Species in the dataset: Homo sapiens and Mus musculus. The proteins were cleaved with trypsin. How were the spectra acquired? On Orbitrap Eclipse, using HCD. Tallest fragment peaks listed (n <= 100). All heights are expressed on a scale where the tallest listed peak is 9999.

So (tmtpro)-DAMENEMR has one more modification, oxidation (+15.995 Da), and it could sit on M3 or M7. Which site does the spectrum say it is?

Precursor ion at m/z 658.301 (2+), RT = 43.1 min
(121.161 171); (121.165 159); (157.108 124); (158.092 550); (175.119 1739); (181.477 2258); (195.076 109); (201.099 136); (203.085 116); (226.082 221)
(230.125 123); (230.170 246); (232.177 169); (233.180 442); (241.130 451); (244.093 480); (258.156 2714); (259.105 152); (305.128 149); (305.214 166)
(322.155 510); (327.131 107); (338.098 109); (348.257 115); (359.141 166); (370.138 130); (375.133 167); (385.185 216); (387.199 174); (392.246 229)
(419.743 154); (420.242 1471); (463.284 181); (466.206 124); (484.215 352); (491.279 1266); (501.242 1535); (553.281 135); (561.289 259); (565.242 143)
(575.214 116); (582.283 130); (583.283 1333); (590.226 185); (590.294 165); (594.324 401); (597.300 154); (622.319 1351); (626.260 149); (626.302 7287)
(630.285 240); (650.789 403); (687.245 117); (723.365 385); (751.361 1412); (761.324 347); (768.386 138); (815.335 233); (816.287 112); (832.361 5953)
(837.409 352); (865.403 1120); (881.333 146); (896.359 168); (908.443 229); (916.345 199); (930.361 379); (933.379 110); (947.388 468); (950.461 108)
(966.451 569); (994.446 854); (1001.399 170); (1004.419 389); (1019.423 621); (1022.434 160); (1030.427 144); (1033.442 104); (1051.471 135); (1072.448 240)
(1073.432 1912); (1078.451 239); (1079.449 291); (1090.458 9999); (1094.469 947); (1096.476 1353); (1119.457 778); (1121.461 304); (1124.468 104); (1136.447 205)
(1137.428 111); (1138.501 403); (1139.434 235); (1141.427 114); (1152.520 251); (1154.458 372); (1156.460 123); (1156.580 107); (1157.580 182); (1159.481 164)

The site turns out to be M7: (tmtpro)-DAMENEM(ox)R. It is M7, and not M3, that fits b3 at 622.319, b4 at 751.361 and b5 at 865.403.

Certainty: 99%
Annotation: 626.302 [parent-64^2] | 832.361 [y7-64] | 258.156 [y2-64] | 175.119 [y1] | 501.242 [y4-64] | 420.242 [b1] | 751.361 [b4] | 622.319 [b3] | 491.279 [b2] | 865.403 [b5] | 994.446 [b6] | 966.451 [a6] | 158.092 [y1-17] | 322.155 [y2] | 594.324 [a3] | 723.365 [a4] | 837.409 [a5] | 761.324 [y6-64] | 630.285 [y5-64] | 392.246 [a1] | 463.284 [a2] | 387.199 [y3-64] | 896.359 [y7] | 305.214 [whole tag] | 305.128 [y2-17] | 565.242 [y4] | 157.108 [y1-18]